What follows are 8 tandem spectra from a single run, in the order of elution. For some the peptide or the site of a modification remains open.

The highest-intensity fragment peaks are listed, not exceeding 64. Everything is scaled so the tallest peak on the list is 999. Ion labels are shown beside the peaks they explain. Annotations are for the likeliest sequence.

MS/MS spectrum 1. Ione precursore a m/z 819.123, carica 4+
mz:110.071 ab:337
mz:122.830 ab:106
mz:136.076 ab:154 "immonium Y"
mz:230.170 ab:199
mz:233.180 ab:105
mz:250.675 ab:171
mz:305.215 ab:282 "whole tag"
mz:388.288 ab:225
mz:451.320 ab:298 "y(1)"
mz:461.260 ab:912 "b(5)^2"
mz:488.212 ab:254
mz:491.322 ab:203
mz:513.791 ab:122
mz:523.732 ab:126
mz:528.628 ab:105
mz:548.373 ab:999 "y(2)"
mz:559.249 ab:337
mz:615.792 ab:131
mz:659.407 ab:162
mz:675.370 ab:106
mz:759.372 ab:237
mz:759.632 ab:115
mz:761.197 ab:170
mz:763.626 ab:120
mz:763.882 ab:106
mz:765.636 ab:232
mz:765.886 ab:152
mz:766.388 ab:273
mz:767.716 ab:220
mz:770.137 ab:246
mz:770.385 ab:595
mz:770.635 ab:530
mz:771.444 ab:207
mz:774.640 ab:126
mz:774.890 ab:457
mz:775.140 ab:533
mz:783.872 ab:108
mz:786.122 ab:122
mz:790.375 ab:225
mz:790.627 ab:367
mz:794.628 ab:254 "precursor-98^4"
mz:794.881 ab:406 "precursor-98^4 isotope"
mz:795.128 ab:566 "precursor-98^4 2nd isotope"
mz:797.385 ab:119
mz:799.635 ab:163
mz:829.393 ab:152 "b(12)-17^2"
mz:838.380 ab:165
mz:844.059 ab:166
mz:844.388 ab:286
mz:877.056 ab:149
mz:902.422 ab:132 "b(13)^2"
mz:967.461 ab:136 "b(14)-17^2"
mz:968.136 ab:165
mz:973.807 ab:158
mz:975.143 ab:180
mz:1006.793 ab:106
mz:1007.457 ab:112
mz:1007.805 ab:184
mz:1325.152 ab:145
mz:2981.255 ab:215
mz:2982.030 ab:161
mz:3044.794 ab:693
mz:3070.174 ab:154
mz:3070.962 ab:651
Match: (tmtpro)-RFPTDYASTSEDEFGS(ph)NRNS(ph)PK(tmtpro) - 0.40; else (tmtpro)-RFPTDY(ph)ASTSEDEFGSNRNS(ph)PK(tmtpro) - 0.05

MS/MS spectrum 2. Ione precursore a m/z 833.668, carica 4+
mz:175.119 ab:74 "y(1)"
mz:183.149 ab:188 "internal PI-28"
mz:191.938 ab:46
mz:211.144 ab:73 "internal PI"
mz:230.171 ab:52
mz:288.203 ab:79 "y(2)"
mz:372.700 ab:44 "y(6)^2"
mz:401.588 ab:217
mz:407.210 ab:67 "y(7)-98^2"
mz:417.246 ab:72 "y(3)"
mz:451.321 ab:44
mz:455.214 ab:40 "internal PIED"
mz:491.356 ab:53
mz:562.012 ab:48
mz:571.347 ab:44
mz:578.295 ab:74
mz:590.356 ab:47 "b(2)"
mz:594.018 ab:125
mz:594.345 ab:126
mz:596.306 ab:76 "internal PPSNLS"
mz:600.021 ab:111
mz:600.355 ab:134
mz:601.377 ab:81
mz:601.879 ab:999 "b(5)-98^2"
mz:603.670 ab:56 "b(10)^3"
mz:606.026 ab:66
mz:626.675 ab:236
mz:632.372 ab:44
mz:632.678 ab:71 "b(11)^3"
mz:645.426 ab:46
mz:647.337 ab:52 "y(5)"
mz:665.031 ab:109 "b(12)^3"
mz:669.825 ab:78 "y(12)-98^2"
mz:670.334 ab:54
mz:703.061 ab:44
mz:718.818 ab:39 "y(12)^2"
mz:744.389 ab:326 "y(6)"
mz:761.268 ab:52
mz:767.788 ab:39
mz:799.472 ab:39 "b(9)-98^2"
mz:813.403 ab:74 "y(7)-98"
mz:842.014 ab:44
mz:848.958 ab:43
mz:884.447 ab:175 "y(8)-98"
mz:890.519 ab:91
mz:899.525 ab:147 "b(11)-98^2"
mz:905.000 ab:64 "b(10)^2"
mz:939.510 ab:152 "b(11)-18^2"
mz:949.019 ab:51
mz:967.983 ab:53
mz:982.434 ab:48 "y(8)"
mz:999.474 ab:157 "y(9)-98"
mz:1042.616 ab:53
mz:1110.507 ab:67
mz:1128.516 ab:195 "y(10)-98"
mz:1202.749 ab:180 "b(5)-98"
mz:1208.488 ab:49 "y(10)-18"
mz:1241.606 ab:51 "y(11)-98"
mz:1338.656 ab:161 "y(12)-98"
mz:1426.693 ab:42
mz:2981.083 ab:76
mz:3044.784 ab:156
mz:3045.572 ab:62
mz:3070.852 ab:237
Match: (tmtpro)-ERPK(tmtpro)T(ph)PPSNLSPIEDAS(ph)PTEELR - 0.98
Calculated mass: 3330.6395 Da

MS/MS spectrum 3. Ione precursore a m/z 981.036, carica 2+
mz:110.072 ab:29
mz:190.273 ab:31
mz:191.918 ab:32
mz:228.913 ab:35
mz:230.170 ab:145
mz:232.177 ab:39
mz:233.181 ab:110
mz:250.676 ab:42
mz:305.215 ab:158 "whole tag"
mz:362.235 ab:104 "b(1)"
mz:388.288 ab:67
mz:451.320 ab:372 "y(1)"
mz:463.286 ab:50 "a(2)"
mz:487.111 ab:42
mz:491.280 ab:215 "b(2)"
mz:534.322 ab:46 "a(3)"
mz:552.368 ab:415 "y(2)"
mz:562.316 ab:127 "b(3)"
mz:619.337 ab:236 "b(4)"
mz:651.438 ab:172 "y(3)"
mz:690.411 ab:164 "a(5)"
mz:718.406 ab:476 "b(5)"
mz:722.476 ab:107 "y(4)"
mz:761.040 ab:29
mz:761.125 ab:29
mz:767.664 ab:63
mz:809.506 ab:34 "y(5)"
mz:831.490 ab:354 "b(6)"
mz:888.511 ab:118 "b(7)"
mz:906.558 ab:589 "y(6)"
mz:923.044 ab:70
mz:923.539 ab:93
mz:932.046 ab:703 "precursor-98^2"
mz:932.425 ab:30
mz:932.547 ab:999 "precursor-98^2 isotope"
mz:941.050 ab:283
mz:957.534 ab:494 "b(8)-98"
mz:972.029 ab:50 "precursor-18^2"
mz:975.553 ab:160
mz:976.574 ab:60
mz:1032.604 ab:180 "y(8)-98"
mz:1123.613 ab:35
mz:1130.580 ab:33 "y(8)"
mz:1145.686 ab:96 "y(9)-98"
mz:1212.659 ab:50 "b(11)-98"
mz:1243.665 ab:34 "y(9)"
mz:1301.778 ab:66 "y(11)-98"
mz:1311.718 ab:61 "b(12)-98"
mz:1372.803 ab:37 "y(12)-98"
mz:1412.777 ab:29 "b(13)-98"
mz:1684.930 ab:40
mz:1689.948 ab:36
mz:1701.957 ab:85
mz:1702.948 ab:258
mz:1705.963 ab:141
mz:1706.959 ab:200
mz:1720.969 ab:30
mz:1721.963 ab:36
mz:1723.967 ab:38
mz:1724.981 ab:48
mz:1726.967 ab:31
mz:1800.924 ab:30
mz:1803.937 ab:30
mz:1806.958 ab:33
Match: (tmtpro)-GEAGVLGS(ph)PSAVTK(tmtpro) - 0.99
Calculated mass: 1960.0528 Da

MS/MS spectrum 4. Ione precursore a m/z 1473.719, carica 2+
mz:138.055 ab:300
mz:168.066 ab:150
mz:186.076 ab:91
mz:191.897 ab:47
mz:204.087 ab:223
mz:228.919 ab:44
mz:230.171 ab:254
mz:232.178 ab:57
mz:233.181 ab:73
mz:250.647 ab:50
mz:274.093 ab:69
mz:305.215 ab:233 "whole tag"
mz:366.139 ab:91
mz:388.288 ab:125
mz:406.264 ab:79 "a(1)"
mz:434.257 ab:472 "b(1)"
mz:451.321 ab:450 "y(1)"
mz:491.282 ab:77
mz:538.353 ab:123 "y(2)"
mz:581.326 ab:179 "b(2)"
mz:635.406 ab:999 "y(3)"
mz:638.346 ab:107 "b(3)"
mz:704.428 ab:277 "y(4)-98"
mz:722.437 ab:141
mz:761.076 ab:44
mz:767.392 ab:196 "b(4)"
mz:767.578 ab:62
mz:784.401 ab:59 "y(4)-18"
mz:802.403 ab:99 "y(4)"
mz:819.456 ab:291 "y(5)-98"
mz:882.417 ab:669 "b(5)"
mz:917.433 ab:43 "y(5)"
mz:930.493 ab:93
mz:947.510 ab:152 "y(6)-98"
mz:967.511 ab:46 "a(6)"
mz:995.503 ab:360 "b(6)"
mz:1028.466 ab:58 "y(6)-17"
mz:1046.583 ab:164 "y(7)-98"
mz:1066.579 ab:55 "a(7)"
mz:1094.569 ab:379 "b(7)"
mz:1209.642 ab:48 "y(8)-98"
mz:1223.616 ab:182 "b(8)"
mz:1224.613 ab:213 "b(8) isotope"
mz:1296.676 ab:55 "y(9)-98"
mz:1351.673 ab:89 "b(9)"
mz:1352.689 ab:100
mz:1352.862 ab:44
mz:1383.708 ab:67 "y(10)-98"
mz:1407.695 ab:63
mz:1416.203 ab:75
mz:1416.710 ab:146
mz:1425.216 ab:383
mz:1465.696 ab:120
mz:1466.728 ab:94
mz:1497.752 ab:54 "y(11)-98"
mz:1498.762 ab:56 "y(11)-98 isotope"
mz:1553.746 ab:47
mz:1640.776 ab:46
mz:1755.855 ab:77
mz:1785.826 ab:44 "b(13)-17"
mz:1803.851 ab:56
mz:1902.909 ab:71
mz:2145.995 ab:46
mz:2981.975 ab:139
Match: (tmtpro)-EFGEDLVEQNSSYVQDS(ph)PSK(tmtpro) - 0.90
Calculated mass: 2945.3829 Da

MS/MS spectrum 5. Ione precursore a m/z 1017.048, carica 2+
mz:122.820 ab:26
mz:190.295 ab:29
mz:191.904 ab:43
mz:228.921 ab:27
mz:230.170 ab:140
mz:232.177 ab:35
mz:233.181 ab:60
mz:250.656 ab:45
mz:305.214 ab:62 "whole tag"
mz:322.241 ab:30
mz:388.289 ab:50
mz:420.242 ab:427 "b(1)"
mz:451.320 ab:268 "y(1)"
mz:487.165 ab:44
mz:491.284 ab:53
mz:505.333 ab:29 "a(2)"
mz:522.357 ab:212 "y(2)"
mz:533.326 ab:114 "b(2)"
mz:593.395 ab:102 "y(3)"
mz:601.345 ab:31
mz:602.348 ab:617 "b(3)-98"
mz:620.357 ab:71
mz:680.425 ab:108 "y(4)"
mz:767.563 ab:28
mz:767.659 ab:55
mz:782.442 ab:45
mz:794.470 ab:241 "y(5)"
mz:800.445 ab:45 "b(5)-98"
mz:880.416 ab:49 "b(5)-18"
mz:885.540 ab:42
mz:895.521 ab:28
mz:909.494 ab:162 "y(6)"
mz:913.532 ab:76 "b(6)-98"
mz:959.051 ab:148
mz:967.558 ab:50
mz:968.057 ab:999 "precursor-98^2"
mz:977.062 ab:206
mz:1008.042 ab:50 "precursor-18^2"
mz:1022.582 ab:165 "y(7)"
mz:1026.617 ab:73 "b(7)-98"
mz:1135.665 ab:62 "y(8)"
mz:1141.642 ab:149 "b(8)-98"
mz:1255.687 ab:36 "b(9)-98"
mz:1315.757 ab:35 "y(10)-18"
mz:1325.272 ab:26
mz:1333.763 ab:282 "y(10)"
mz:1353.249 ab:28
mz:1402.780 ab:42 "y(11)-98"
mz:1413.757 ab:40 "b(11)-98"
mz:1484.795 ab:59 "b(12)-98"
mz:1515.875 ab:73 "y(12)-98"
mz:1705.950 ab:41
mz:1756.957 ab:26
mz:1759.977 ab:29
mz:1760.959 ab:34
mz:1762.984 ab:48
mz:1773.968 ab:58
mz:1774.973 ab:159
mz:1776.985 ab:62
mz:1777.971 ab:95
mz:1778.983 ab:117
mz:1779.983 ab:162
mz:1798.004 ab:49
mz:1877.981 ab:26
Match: (tmtpro)-DLS(ph)PTLLDNSAAK(tmtpro) - 0.99
Calculated mass: 2032.0739 Da

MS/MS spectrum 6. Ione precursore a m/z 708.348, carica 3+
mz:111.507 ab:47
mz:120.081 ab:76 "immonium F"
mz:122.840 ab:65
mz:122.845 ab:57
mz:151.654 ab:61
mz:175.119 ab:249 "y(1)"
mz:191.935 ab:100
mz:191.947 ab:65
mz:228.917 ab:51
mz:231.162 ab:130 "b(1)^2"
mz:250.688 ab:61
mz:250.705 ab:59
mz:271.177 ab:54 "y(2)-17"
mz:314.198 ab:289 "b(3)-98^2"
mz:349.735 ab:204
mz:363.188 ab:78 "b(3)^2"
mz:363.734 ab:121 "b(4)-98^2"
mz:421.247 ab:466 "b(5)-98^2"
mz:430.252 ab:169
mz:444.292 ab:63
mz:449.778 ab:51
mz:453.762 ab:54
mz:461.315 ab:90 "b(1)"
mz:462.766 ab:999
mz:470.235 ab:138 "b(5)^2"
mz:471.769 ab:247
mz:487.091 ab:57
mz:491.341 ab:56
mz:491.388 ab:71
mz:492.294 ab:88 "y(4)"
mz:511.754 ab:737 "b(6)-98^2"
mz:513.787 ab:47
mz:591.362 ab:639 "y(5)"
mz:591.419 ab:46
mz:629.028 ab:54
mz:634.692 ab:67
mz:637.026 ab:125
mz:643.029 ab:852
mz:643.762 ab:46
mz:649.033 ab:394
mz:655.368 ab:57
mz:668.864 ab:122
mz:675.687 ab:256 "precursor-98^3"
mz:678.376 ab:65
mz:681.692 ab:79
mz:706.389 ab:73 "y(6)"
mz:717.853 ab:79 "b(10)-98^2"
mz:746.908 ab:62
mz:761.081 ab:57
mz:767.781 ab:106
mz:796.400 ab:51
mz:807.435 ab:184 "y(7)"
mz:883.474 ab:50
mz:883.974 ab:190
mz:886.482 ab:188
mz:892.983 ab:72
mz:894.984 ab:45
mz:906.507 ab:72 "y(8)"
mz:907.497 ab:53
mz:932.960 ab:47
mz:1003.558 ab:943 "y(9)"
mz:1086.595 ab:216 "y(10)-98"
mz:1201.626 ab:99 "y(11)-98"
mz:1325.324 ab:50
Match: (tmtpro)-RPS(ph)VDT(ph)PVTDVGFLR - 0.99
Calculated mass: 2122.0186 Da

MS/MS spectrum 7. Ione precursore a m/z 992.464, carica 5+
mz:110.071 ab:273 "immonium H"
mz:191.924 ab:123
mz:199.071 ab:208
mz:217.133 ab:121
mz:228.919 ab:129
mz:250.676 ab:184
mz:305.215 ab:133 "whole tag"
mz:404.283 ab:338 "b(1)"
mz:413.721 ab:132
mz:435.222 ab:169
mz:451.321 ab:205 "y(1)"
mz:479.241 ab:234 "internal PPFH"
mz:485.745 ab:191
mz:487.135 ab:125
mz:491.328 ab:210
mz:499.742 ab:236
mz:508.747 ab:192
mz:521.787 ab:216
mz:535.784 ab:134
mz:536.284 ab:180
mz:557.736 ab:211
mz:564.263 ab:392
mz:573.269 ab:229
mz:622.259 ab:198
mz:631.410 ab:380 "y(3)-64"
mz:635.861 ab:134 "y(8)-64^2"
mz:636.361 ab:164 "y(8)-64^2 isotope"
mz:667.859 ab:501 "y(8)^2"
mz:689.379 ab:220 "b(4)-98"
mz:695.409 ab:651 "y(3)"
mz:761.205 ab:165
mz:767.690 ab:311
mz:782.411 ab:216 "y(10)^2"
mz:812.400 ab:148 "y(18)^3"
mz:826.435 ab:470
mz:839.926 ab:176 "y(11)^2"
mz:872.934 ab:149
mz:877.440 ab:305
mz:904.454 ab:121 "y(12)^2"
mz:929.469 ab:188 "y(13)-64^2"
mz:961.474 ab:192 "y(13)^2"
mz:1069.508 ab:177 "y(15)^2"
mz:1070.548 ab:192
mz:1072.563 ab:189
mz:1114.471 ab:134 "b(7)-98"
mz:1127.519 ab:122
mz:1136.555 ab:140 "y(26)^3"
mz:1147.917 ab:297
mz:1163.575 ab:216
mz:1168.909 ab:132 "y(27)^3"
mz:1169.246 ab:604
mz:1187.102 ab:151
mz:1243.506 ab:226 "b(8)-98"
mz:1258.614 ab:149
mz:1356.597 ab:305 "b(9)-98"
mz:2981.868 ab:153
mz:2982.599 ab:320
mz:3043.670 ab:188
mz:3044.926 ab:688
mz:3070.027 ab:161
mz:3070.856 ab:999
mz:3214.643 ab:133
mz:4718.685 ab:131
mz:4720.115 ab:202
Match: (tmtpro)-VSS(ph)EES(ph)EEIPPFHPLHPFPSLSENEDTQPELYHPM(ox)K(tmtpro) - 0.55; else (tmtpro)-VS(ph)SEES(ph)EEIPPFHPLHPFPSLSENEDTQPELYHPM(ox)K(tmtpro) - 0.35

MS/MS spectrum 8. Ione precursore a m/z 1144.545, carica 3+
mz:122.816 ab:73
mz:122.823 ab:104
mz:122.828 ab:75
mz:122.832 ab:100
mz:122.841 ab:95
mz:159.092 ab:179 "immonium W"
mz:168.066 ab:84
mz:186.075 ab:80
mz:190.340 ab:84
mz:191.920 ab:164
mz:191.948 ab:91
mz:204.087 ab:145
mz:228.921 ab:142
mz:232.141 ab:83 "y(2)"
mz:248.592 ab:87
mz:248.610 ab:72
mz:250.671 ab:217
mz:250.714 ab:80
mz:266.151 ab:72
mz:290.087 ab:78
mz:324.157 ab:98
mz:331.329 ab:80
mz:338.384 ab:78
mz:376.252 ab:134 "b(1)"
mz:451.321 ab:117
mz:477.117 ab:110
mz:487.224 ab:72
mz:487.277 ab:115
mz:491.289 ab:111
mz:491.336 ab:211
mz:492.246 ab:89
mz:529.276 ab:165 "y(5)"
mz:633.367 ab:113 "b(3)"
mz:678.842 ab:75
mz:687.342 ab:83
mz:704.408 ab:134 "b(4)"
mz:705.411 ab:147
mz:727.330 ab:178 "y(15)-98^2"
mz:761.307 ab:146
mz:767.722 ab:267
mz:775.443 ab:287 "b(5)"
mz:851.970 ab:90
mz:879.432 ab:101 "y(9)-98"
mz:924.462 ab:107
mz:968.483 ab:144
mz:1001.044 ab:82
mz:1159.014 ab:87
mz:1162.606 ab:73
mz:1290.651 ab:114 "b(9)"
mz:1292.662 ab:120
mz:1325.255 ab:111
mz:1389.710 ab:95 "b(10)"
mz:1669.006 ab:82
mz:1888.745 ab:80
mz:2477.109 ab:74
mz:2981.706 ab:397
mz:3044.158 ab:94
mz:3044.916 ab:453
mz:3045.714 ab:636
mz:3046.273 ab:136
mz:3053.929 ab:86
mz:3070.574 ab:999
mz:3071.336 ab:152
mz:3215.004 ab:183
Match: (tmtpro)-AWAAAWEAEVPPEPAPPAAAS(ph)PPSS(ph)PAEGR - 0.75; else (tmtpro)-AWAAAWEAEVPPEPAPPAAAS(ph)PPS(ph)SPAEGR - 0.15

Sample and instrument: Sampled organism(s): Mus musculus. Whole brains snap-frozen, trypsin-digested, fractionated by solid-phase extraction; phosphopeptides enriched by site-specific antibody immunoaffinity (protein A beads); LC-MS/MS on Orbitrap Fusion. Proteins were proteolysed with trypsin. MS/MS on Orbitrap Fusion, fragmentation by HCD.